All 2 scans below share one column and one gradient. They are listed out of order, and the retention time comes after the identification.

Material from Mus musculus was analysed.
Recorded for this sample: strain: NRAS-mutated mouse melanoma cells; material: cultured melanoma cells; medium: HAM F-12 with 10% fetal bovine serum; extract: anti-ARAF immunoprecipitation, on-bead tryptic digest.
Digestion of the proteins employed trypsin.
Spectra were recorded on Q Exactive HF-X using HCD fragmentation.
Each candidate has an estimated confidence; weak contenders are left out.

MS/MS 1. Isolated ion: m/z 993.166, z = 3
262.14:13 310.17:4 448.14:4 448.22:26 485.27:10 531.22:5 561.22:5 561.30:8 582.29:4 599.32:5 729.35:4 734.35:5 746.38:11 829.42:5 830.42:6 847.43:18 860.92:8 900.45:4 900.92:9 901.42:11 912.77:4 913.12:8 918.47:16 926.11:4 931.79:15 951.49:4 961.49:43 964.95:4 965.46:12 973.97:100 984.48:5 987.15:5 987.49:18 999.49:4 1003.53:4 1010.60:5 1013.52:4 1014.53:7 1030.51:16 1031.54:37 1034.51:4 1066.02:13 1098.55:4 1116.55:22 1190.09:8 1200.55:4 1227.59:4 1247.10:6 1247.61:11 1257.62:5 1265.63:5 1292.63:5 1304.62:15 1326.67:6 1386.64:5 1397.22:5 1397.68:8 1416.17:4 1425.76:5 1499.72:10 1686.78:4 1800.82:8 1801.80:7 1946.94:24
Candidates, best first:
- AIGKDNFTAIPEGTNGVEERMSVIWDK, 0.99
Peak annotations:
973.97: y17(2+)
1031.54: b10
448.22: y3
1946.94: y17
1116.55: y20(2+)
987.49: precursor-NH3(3+)
847.43: b8
1030.51: y18(2+)
918.47: b9
931.79: y25(3+)
1304.62: y23(2+)
262.14: y2
1066.02: y19(2+)
965.46: y17-NH3(2+)
746.38: b7
1247.61: y22(2+)+i
485.27: b5
561.30: y4
860.92: y15(2+)
1397.68: b14-H2O
1190.09: y21(2+)
1014.53: b10-NH3
830.42: b8-NH3
1247.10: y22(2+)
987.15: precursor-H2O(3+)
599.32: b6
1292.63: y10
829.42: b8-H2O
1265.63: b24(2+)
912.77: y24(3+)
964.95: y17-H2O(2+)
900.45: b9-H2O
1013.52: b10-H2O
1416.17: b26(2+)
582.29: y9(2+)
729.35: b7-NH3
Eluted at 71.6 min

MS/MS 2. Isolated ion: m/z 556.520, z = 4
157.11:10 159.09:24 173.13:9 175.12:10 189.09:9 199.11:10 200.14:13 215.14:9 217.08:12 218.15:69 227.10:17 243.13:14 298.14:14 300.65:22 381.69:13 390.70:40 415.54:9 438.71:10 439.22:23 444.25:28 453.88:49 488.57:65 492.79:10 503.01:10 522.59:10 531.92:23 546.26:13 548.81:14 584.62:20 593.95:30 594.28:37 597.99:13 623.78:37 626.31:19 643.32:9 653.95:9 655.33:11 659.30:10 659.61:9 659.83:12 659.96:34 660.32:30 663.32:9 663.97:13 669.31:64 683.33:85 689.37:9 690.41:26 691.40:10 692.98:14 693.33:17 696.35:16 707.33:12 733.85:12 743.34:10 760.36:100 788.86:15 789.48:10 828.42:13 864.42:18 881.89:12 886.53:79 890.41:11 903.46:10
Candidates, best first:
- RPYEVDGRRDDAYWPEAK, 0.98
Peak annotations:
760.36: b6
218.15: y2
488.57: y12(3+)
669.31: b16(3+)
453.88: b11(3+)
593.95: b14(3+)
444.25: y4
159.09: imm(W)
531.92: b13(3+)
626.31: b15(3+)
864.42: y7
227.10: PE internal
788.86: b13-NH3(2+)
298.14: PEA internal
692.98: b17(3+)
546.26: b4
200.14: y2-H2O
707.33: b12-NH3(2+)
881.89: b14-NH3(2+)
890.41: b14(2+)
199.11: PE-CO internal
743.34: b6-NH3
415.54: b10(3+)
Eluted at 38.3 min